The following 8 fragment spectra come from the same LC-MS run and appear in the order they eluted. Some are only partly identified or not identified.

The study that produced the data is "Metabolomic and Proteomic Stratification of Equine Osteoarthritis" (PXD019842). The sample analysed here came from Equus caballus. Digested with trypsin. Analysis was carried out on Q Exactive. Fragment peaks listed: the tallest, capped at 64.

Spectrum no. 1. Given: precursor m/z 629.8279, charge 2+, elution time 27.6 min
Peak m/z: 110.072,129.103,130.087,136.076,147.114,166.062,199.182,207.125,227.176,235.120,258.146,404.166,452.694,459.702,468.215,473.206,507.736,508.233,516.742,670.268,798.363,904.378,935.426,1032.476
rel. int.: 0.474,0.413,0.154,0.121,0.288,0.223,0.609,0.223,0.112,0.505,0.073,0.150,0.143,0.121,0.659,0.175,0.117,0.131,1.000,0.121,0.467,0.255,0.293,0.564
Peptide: LLPHADEVSQK and a sodium ion in place of a proton (+21.982 Da), position not fixed by the fragments
Estimated probability: 0.40
Matched peaks:
147.11 → y1
935.43 → y8
468.22 → y8++
1032.48 → y9
516.74 → y9++
227.18 → b2
129.10 → y1-H2O
130.09 → y1-NH3
258.15 → y2-NH3
459.70 → y8-NH3++
507.74 → y9-H2O++
508.23 → y9-NH3++
199.18 → a2
207.13 → internal-PH-CO
235.12 → internal-PH
110.07 → immonium H

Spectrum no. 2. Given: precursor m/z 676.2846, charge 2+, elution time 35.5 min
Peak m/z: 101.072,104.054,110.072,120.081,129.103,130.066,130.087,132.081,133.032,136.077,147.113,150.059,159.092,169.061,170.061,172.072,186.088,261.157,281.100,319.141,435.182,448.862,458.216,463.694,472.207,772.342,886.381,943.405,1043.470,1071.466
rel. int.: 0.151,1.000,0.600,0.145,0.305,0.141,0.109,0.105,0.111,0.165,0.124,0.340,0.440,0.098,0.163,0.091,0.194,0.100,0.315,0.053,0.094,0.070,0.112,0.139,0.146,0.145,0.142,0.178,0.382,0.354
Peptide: WDRQGENGQMM
Estimated probability: 0.99
Calculated monoisotopic mass: 1350.5445 Da
Share of listed intensity explained: 65%
Source protein: Fibronectin (FN1, Q28377)
Organism: Equus caballus
Residues the ladder does not order: W1-R3, Q4-E6
Matched peaks:
150.06 → y1
281.10 → y2
458.22 → b3
772.34 → b6
886.38 → b7
943.41 → b8
472.21 → b8++
1071.47 → b9
435.18 → b7-NH3++
463.69 → b8-NH3++
1043.47 → a9
172.07 → internal-NG
186.09 → internal-QG
101.07 → immonium Q
104.05 → immonium M
159.09 → immonium W

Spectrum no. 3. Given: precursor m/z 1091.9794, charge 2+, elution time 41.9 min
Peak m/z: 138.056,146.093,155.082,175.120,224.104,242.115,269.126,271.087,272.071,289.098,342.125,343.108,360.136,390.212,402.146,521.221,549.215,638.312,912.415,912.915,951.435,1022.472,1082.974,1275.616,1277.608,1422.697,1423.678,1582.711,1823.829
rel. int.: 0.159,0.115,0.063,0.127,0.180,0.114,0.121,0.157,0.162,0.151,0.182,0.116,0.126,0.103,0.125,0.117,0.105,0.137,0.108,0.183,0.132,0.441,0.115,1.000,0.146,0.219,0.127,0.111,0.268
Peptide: QC(cam)APGSC(cam)FPGVAC(cam)TQTASGAR
Estimated probability: 0.90
Calculated monoisotopic mass: 2181.9354 Da
Share of listed intensity explained: 85%
Source protein: Cartilage oligomeric matrix protein (COMP, F6U3D3)
Organism: Equus caballus
Residues the ladder does not order: Q1-C2, P4-S6, P9-V11, C13-A17, S18-A20
Matched peaks:
175.12 → y1
390.21 → y4
951.44 → y9
1022.47 → y10
1275.62 → y13
638.31 → y13++
1422.70 → y14
1582.71 → y15
1823.83 → y18
912.42 → y18++
289.10 → b2
360.14 → b3
271.09 → b2-H2O
272.07 → b2-NH3
342.13 → b3-H2O
343.11 → b3-NH3
1082.97 → p-H2O++
155.08 → internal-PG
224.10 → internal-PGS-H2O
242.12 → internal-PGS
402.15 → internal-PGSC(cam)
549.22 → internal-PGSC(cam)F
912.92 → y18++ isotope

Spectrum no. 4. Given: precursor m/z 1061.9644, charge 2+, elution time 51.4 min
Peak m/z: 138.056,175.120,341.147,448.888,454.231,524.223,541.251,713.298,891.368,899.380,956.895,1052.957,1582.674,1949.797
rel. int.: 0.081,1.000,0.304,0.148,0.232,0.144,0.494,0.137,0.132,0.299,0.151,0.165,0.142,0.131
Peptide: LPDQLPMTEFSEGDNHDR + a sodium ion in place of a proton (+21.982 Da) (site open)
Estimated probability: 0.40
Matched peaks:
175.12 → y1
541.25 → y4
713.30 → y6
899.38 → y15++
956.90 → y16++
454.23 → b4
1582.67 → b14
524.22 → y4-NH3
1052.96 → p-H2O++
341.15 → internal-PDQ

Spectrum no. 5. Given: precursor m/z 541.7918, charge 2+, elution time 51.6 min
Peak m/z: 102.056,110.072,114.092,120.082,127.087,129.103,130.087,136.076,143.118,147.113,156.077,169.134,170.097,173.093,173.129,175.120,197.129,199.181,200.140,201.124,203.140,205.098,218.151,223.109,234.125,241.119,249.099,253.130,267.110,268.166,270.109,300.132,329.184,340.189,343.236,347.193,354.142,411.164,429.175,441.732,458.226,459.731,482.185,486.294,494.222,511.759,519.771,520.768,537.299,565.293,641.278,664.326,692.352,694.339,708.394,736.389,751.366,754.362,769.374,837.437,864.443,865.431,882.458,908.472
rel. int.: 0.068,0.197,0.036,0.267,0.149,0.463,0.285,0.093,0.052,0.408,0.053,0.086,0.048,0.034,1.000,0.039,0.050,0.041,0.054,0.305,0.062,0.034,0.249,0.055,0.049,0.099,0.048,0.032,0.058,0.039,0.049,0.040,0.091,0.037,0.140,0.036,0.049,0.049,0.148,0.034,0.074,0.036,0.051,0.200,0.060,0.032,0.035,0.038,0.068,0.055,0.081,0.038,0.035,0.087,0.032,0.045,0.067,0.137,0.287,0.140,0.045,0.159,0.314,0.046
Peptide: SLLGTLEEAK with a sodium ion in place of a proton (+21.982 Da); the site is not settled
Estimated probability: 0.90
Source protein: Clusterin (CLU, Q29482)
Organism: Equus caballus
Matched peaks:
147.11 → y1
218.15 → y2
347.19 → y3
769.37 → y7
882.46 → y8
441.73 → y8++
201.12 → b2
736.39 → b7
865.43 → b8
129.10 → y1-H2O
130.09 → y1-NH3
200.14 → y2-H2O
329.18 → y3-H2O
694.34 → y6-H2O
751.37 → y7-H2O
864.44 → y8-H2O
173.13 → a2
708.39 → a7
837.44 → a8
102.06 → immonium E

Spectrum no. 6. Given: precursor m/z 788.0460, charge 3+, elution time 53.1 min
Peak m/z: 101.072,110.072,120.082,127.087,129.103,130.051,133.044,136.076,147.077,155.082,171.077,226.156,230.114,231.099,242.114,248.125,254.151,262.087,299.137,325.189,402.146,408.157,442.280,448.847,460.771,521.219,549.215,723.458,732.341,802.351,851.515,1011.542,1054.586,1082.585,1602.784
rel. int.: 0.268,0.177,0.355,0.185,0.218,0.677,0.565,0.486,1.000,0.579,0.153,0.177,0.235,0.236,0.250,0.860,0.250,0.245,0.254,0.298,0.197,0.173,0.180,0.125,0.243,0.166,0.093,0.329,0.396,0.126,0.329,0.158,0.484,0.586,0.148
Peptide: VSVRPLAQC(cam)APGSC(cam)FPGVAC(cam)TQ
Estimated probability: 0.90
Calculated monoisotopic mass: 2361.1028 Da
Share of listed intensity explained: 80%
Source protein: Cartilage oligomeric matrix protein (COMP, F6U3D3)
Organism: Equus caballus
Residues the ladder does not order: V1-R4, P5-A7, P11-F15, P16-A19
Matched peaks:
147.08 → y1
248.13 → y2
408.16 → y3
732.34 → y7
442.28 → b4
723.46 → b7
851.52 → b8
1011.54 → b9
1082.59 → b10
130.05 → y1-NH3
230.11 → y2-H2O
231.10 → y2-NH3
1054.59 → a10
127.09 → internal-PG-CO
155.08 → internal-PG
242.11 → internal-PGS
254.15 → internal-PGV
262.09 → internal-C(cam)T
325.19 → internal-PGVA
402.15 → internal-PGSC(cam)
549.22 → internal-PGSC(cam)F
101.07 → immonium Q
120.08 → immonium F
133.04 → immonium C(cam)

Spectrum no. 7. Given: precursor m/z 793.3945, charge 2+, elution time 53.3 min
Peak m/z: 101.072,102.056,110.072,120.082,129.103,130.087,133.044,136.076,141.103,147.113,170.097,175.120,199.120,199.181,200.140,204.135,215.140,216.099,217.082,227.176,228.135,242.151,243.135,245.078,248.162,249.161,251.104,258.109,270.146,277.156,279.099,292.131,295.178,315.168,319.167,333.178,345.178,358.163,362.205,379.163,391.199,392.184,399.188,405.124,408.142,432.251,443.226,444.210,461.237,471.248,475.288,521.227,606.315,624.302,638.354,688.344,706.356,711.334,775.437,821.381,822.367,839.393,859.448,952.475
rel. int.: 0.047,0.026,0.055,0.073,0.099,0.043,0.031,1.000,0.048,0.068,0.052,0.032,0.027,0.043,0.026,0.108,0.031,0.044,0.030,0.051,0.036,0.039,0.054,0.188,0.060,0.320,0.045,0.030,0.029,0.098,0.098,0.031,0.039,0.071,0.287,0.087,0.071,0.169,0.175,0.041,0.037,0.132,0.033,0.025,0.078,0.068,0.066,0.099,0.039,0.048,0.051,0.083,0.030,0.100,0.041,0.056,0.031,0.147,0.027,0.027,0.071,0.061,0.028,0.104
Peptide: LYDELLQSYQE(cam)K
Estimated probability: 0.75
Matched peaks:
147.11 → y1
333.18 → y2
461.24 → y3
624.30 → y4
711.33 → y5
839.39 → y6
952.48 → y7
277.16 → b2
392.18 → b3
521.23 → b4
129.10 → y1-H2O
130.09 → y1-NH3
315.17 → y2-H2O
443.23 → y3-H2O
444.21 → y3-NH3
821.38 → y6-H2O
822.37 → y6-NH3
249.16 → a2
199.18 → internal-LL-CO
215.14 → internal-EL-CO
216.10 → internal-QS
217.08 → internal-DE-CO
227.18 → internal-LL
242.15 → internal-LQ
243.14 → internal-EL
245.08 → internal-DE
251.10 → internal-SY
279.10 → internal-YD
292.13 → internal-YQ
358.16 → internal-DEL
379.16 → internal-QSY
408.14 → internal-YDE
471.25 → internal-DELL
101.07 → immonium Q
102.06 → immonium E
136.08 → immonium Y

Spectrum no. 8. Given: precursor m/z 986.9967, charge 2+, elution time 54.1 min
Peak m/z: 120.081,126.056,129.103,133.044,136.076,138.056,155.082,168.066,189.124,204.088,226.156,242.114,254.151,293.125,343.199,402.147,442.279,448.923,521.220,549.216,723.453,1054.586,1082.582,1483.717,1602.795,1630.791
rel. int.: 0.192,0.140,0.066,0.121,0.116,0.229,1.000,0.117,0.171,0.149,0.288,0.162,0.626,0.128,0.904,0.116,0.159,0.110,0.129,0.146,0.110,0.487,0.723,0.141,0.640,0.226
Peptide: VSVRPLAQC(cam)APGSC(cam)FPGVA
Estimated probability: 0.90
Calculated monoisotopic mass: 1971.9659 Da
Share of listed intensity explained: 67%
Source protein: Cartilage oligomeric matrix protein (COMP, F6U3D3)
Organism: Equus caballus
Residues the ladder does not order: V1-R4, P5-A7, Q8-A10, P11-C14, P16-G17, V18-A19
Matched peaks:
189.12 → y2
343.20 → y4
442.28 → b4
723.45 → b7
1082.58 → b10
1483.72 → b14
1630.79 → b15
1054.59 → a10
1602.80 → a15
242.11 → internal-PGS
254.15 → internal-PGV
402.15 → internal-PGSC(cam)
549.22 → internal-PGSC(cam)F
120.08 → immonium F
133.04 → immonium C(cam)